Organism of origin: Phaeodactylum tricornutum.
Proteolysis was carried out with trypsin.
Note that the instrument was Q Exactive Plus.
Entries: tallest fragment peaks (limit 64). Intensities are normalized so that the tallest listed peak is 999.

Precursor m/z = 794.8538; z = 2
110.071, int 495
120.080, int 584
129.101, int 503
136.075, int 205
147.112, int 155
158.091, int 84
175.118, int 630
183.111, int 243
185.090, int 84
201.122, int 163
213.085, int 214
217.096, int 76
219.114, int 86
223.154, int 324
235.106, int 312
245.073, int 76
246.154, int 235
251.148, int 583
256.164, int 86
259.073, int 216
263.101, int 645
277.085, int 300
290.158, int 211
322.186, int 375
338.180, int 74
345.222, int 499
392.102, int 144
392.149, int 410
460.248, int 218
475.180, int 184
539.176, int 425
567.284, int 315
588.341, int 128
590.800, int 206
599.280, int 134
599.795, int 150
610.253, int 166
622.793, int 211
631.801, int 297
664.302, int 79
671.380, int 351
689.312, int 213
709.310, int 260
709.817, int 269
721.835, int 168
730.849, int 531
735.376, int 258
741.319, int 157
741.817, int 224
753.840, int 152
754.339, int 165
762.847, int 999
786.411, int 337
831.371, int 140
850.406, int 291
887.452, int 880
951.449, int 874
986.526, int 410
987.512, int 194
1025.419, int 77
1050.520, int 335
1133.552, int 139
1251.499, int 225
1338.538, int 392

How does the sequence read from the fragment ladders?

A precursor at m/z 794.8538 with charge 2+ means a neutral mass of 1587.693 Da.

Take water plus a proton (19.018) as the start and read the y series from the C-terminus:
y1 175.118: +156.100 = R
y2 246.154: +71.036 = A
y3 345.222: +99.068 = V
y4 460.248: +115.026 = D
y5 588.341: +128.093 = K
y6 735.376: +147.035 = M(+15.99)
y7 850.406: +115.030 = D
y8 951.449: +101.043 = T
y9 1050.520: +99.071 = V
Last y ion to MH+: 538.18 = a gap (residues unknown)

Series: b; read from: N-terminus; start: a proton (1.007):
b2 263.101: +262.094 = a gap that could be D + F, or M + M
b4 539.176: +276.075 = a gap that could be E + M(+15.99)

Putting the steps together: {262.094}{276.075}VTDM(+15.99)KDVAR. This is not a full sequence.

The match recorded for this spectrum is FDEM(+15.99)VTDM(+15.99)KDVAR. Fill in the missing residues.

262.094 = FD (calculated 262.095)
276.075 = EM(+15.99) (calculated 276.078)
Whole peptide: calculated 1587.691 Da, measured 1587.693.

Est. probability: 0.99
Fragment matches:
120.080,Imm-F
158.091,y1-NH3
175.118,y1
235.106,a2
246.154,y2
263.101,b2
345.222,y3
460.248,y4
475.180,b4-CH4SO
539.176,b4
567.284,y10-CH4SO(2+)
588.341,y5
599.280,y10(2+)
671.380,y6-CH4SO
735.376,y6
762.847,precursor-CH4SO(2+)
850.406,y7
887.452,y8-CH4SO
951.449,y8
986.526,y9-CH4SO
1050.520,y9
1133.552,y10-CH4SO